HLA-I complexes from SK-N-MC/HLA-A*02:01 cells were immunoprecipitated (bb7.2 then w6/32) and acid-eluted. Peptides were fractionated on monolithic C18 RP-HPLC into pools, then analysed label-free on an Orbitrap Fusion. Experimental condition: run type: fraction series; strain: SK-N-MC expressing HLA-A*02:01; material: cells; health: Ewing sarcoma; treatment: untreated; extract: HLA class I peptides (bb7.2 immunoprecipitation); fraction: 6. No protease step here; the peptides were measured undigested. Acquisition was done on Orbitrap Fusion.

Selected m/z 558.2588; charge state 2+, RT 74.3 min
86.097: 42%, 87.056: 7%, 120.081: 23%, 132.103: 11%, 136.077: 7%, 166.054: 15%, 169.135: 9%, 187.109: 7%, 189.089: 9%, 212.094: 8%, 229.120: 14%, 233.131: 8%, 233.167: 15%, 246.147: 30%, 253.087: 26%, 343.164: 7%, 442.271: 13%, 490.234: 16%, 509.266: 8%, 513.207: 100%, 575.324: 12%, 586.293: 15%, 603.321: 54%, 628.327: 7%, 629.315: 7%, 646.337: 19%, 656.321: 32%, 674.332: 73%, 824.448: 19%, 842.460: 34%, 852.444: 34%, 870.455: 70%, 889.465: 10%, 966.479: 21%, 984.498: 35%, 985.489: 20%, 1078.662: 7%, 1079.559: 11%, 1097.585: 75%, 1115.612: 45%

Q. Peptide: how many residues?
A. Length: 9 residues.

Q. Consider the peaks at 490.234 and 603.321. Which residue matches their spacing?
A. The gap comes to 113.087. The residue that fits is leucine or isoleucine (L/I), residue mass 113.084.

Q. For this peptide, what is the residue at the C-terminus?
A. Methionine [M].

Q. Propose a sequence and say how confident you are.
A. FIDNIPYSM(ox)
Conf.: firm, 99%
Alternatives: none close

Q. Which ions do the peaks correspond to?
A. {"86.097": "imm L/I", "87.056": "imm N", "120.081": "imm F", "136.077": "imm Y", "166.054": "y1+", "189.089": "y2-CH4SO+", "233.167": "a2+", "253.087": "y2+", "343.164": "int IDN", "490.234": "b4+", "513.207": "y4+", "575.324": "a5+", "586.293": "b5-NH3+", "603.321": "b5+"}

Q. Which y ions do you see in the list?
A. y1, y2 and y4.